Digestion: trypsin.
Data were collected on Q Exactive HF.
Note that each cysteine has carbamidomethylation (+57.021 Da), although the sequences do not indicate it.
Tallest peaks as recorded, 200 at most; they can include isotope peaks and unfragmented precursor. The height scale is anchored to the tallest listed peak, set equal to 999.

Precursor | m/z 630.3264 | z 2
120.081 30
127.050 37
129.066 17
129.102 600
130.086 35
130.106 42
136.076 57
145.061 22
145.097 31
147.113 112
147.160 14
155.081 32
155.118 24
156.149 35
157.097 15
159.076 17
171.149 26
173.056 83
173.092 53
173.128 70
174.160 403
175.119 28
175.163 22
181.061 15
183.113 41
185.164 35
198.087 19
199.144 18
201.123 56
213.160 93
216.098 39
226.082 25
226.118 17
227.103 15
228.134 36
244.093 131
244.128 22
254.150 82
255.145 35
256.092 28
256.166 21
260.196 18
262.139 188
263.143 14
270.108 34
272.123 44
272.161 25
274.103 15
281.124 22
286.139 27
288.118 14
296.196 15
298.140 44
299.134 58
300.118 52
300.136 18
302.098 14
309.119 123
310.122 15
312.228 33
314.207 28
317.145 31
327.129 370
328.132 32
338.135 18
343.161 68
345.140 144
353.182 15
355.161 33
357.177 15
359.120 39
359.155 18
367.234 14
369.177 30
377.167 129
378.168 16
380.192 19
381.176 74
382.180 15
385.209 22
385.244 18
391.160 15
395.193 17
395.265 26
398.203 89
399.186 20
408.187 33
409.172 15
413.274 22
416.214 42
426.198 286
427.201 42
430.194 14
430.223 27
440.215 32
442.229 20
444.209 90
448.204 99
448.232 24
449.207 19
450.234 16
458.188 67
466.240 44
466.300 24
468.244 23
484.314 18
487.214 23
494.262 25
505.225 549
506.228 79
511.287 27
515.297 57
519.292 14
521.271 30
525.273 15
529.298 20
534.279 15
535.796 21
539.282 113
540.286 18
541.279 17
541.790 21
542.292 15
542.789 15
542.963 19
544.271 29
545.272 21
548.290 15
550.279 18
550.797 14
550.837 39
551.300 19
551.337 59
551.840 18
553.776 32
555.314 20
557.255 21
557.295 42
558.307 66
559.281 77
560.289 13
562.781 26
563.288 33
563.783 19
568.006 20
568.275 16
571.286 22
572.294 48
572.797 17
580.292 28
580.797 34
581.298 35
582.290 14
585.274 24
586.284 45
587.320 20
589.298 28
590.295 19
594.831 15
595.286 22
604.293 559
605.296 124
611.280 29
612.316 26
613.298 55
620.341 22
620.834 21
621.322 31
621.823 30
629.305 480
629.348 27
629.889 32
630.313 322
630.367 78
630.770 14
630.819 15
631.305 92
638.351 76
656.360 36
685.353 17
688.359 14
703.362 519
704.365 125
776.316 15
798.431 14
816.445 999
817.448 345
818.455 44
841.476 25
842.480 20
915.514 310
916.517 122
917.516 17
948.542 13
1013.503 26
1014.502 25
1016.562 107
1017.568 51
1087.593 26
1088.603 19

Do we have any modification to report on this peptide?
The answer is no.

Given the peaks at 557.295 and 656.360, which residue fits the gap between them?
It works out to 99.065, which fits valine (V) (residue mass 99.068).

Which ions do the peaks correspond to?
* 147.113 = y1+ +K
* 262.139 = y2+ +D
* 377.167 = y3+ +D
* 448.204 = y4+ +A
* 505.225 = y5+ +G
* 604.293 = y6+ +V
* 703.362 = y7+ +V
* 816.445 = y8+ +L
* 915.514 = y9+ +V
* 1016.562 = y10+ +T
* 1087.593 = y11+ +A
* 173.056 = b2+ +GD
* 244.093 = b3+ +A
* 345.140 = b4+ +T
* 444.209 = b5+ +V
* 557.295 = b6+ +L
* 656.360 = b7+ +V
* 129.102 = y1-H2O+
* 130.086 = y1-NH3+
* 244.128 = y2-H2O+
* 359.155 = y3-H2O+
* 430.194 = y4-H2O+
* 487.214 = y5-H2O+
* 586.284 = y6-H2O+
* 685.353 = y7-H2O+
* 798.431 = y8-H2O+
* 226.082 = b3-H2O+
* 327.129 = b4-H2O+
* 426.198 = b5-H2O+
* 539.282 = b6-H2O+
* 638.351 = b7-H2O+
* 145.061 = a2+
* 216.098 = a3+
* 317.145 = a4+
* 416.214 = a5+
* 529.298 = a6+
* 621.322 = prec-H2O++
* 129.066 = int GA
* 145.097 = int AT-CO
* 155.081 = int AT-H2O
* 157.097 = int VG
* 171.149 = int VV-CO
* 173.092 = int AT
* 173.128 = int TV-CO
* 183.113 = int TV-H2O
* 185.164 = int VL-CO
* 199.144 = int VV
* 201.123 = int TV
* 213.160 = int VL
* 228.134 = int VGA
* 254.150 = int ATV-H2O
* 256.166 = int VVG
* 270.108 = int DAT-H2O
* 272.161 = int ATV
* 288.118 = int DAT
* 296.196 = int TVL-H2O
* 302.098 = int ADD
* 312.228 = int VLV
* 314.207 = int TVL
* 343.161 = int VGAD
* 359.120 = int GADD
* 385.244 = int ATVL
* 413.274 = int TVLV
* 130.106 = y1-H2O+ 13C
* 263.143 = y2+ 13C
* 328.132 = b4-H2O+ 13C
* 378.168 = y3+ 13C
* 427.201 = b5-H2O+ 13C
* 449.207 = y4+ 13C
* 506.228 = y5+ 13C
* 540.286 = b6-H2O+ 13C
* 605.296 = y6+ 13C
* 621.823 = prec-H2O++ 13C
* 704.365 = y7+ 13C
* 817.448 = y8+ 13C
* 818.455 = y8+ 13C2
* 916.517 = y9+ 13C
* 917.516 = y9+ 13C2
* 1017.568 = y10+ 13C
* 1088.603 = y11+ 13C

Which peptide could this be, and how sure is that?
GDATVLVVGADDK, almost certain

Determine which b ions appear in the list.
b2, b3, b4, b5, b6 and b7.

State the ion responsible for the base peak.
m/z 816.445 is due to y8+, that is, the last 8 residues (LVVGADDK), charge 1+.